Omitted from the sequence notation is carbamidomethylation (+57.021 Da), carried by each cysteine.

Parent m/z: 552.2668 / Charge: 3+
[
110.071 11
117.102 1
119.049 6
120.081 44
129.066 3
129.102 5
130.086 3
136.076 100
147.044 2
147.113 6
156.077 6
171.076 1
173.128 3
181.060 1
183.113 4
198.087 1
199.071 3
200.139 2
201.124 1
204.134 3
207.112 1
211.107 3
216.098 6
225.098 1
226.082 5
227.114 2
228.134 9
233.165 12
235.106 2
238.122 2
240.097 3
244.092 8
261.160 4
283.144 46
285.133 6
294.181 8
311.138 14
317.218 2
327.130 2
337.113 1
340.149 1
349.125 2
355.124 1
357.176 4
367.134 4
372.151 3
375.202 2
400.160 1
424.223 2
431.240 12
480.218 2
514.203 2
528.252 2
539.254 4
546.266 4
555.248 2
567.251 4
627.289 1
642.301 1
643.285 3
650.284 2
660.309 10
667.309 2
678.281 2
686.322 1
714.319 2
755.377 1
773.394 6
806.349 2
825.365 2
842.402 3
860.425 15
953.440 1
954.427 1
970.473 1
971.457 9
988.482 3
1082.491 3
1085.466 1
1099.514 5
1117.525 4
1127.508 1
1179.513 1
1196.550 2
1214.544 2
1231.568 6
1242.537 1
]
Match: YFINEQSLNDHFK (99%)
Mods: none
Molecular formula: C76H107N19O23
Calculated monoisotopic mass: 1653.7787 Da
Explained intensity: 82%
Bonds covered: 11 of 12
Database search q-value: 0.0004
Precursor neutral mass: 1653.779 Da
Order not shown by the fragments: Y1-F2
Explained peaks: 147.113 -> y1, 294.181 -> y2, 431.240 -> y3, 546.266 -> y4, 660.309 -> y5, 773.394 -> y6, 860.425 -> y7, 988.482 -> y8, 1117.525 -> y9, 1231.568 -> y10, 311.138 -> b2, 424.223 -> b3, 667.309 -> b5, 129.102 -> y1-H2O, 130.086 -> y1-NH3, 528.252 -> y4-H2O, 642.301 -> y5-H2O, 643.285 -> y5-NH3, 755.377 -> y6-H2O, 970.473 -> y8-H2O, 971.457 -> y8-NH3, 1099.514 -> y9-H2O, 1214.544 -> y10-NH3, 650.284 -> b5-NH3, 283.144 -> a2, 173.128 -> SL-CO internal, 183.113 -> SL-H2O internal, 198.087 -> QS-H2O internal, 200.139 -> IN-CO internal, 201.124 -> SL internal, 216.098 -> QS internal, 226.082 -> NE-H2O internal, 228.134 -> IN internal, 233.165 -> FI-CO internal, 244.092 -> NE internal, 261.160 -> FI internal, 285.133 -> HF internal, 357.176 -> INE internal, 367.134 -> NDH internal, 372.151 -> NEQ internal, 375.202 -> FIN internal, 400.160 -> DHF internal, 480.218 -> LNDH internal, 514.203 -> NDHF internal, 110.071 -> immonium H, 120.081 -> immonium F, 136.076 -> immonium Y

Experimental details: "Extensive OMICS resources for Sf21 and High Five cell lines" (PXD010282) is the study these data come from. Species in the dataset: Spodoptera frugiperda and Trichoplusia ni. Protease for the digest: trypsin. These are deconvoluted peaks, so an ion of higher charge, the precursor included, can appear at its 1+ m/z.